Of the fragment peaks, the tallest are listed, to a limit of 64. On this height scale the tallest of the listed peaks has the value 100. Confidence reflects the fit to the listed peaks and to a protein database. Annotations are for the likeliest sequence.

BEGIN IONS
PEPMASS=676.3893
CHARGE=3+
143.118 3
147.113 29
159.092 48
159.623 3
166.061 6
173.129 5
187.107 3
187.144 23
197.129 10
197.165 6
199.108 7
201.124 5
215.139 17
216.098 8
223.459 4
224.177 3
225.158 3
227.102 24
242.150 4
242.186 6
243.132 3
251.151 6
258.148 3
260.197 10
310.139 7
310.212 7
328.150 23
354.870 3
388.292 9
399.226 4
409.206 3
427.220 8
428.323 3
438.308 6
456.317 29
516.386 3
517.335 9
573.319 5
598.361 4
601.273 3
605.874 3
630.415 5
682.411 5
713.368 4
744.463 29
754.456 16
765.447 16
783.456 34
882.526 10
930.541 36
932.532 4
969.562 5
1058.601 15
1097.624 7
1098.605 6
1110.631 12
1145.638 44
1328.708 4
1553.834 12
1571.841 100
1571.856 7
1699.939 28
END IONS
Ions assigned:
147.113 y1+
159.092 imm W
173.129 int. TV-CO
187.107 int. VS
187.144 int. LT-CO
197.129 int. LT-H2O
199.108 int. PE-CO
201.124 int. TV
215.139 int. LT
216.098 int. SQ
224.177 b2-H2O+
225.158 b2-NH3+
227.102 int. PE
242.186 b2+
243.132 int. LE
260.197 y2+
310.139 int. PET-H2O
328.150 int. PET
388.292 y3+
427.220 int. PETV
428.323 a4+
438.308 b4-H2O+
456.317 b4+
517.335 y4+
573.319 y9++
630.415 y5+
682.411 b6+
744.463 y6+
765.447 b7-H2O+
783.456 b7+
882.526 b8+
930.541 y7+
969.562 b9+
1058.601 y8+
1097.624 b10+
1145.638 y9+
1328.708 y11-NH3+
1553.834 y13-H2O+
1571.841 y13+
Putative peptide: KLTIPETVSQWNLEKLK
Conf.: 99%
Next best: nothing close
Calculated mass: 2026.1463 Da | Matched intensity: 82% | Bond coverage: 13 of 16 | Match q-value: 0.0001 | Protein: Multifunctional fusion protein (rpoA, A0A060HJ87) | Protein's organism: Nitrososphaera viennensis | Stretches of unproven order: K1-L2, T3-I4, P5-E6

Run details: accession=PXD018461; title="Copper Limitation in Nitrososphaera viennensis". Species sampled: Nitrososphaera viennensis EN76. Experimental condition: strain: EN76; material: cells; treatment: copper limitation (TETA chelator); time: 13 days; extract: TRIzol protein extract. Digestion protease: trypsin. Measured on Q Exactive Plus. Fragment m/z values are singly charged equivalents where a charge could be assigned, and as recorded otherwise.